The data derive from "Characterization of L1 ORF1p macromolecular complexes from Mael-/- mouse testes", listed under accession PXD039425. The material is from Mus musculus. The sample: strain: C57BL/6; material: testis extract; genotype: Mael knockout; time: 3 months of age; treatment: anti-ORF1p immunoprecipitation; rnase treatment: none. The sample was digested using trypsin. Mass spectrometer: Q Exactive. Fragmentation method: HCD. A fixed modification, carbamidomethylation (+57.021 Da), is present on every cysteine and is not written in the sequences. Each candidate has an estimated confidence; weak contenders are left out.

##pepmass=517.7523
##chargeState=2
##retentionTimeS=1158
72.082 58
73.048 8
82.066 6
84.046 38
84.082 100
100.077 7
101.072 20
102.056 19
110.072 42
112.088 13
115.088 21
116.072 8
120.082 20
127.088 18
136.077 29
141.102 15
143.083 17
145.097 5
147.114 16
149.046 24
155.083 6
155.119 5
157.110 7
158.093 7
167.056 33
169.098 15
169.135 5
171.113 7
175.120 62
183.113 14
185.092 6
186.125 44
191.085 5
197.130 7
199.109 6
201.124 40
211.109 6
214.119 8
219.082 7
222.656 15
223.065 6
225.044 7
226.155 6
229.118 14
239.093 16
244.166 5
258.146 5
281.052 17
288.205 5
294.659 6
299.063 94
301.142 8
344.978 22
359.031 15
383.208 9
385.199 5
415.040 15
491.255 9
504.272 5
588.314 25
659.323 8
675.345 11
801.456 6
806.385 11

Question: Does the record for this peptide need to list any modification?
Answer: No modification to report.

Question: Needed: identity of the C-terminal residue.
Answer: It is arginine (R).

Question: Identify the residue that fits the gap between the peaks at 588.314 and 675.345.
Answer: Gap: 87.031 | Match: serine (S) | Residue mass: 87.032

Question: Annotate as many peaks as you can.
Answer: 175.120 is y1 +R, 491.255 is y5, 588.314 is y6 +P, 294.659 is y6^2, 675.345 is y7 +S, 806.385 is y8 +M, 229.118 is b2 +EV, 157.110 is y1-H2O, 158.093 is y1-NH3, 211.109 is b2-H2O, 102.056 is a1, 201.124 is a2, 72.082 is V immonium, 84.046 is E-H2O immonium, 112.088 is R-NH3 immonium

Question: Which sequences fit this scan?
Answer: EVMSPTGSAR
ID confidence: confident

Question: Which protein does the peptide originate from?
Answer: RNA-binding protein Musashi homolog 1 (Msi1, Q61474), residues 188 to 197.